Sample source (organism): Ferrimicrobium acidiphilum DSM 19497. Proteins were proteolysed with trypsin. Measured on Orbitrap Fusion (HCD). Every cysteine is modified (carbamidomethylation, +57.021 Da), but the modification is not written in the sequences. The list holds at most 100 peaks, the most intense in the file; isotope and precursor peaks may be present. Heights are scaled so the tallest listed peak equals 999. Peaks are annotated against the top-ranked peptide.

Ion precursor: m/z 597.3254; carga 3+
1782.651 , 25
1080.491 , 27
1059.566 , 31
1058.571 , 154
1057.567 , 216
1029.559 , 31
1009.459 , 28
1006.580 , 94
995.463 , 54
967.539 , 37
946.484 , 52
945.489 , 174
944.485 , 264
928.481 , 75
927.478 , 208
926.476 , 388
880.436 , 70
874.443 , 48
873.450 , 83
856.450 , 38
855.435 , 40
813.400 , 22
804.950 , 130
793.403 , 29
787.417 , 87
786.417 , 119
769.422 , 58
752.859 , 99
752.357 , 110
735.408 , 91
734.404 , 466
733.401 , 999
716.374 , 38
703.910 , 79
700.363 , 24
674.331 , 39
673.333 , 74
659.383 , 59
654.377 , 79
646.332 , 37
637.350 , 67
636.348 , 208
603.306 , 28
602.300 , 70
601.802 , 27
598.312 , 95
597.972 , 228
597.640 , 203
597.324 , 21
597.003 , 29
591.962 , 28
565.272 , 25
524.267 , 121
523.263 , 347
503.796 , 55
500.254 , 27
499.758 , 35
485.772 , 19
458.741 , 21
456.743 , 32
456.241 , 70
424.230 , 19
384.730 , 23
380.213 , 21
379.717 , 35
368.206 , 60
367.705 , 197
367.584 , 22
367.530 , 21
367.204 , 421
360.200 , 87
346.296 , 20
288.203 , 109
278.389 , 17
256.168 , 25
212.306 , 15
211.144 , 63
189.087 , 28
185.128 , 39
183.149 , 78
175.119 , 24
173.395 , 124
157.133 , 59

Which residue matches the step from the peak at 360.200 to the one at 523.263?
Observed 163.063, residue mass 163.063, matched to tyrosine (Y).

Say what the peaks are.
175.12  y1 +R
360.20  y3 +GQ
523.26  y4 +Y
636.35  y5 +L
733.40  y6 +P
367.20  y6^2+
189.09  b2 +ST
602.30  b5 +YLH
673.33  b6 +A
786.42  b7 +I
873.45  b8 +S
944.49  b9 +A
1057.57  b10 +L
716.37  y6-17
855.44  b8-18
926.48  b9-18
597.32  precursor^3+
157.13  int AI-28
183.15  int LP-28
185.13  int AI
211.14  int LP
367.71  y6^2+ M+1
368.21  y6^2+ M+2
524.27  y4 M+1
603.31  b5 M+1
637.35  y5 M+1
674.33  b6 M+1
734.40  y6 M+1
735.41  y6 M+2
787.42  b7 M+1
927.48  b9-18 M+1
928.48  b9-18 M+2
945.49  b9 M+1
946.48  b9 M+2
1058.57  b10 M+1
1059.57  b10 M+2

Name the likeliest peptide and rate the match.
STYLHAISALPLYGQR
Conf.: 0.99

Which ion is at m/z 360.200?
The signal at m/z 360.200 is annotated y3: the last 3 residues (GQR), charge 1+.

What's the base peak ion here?
At m/z 733.401: y6, corresponding to the last 6 residues (PLYGQR), charge 1+.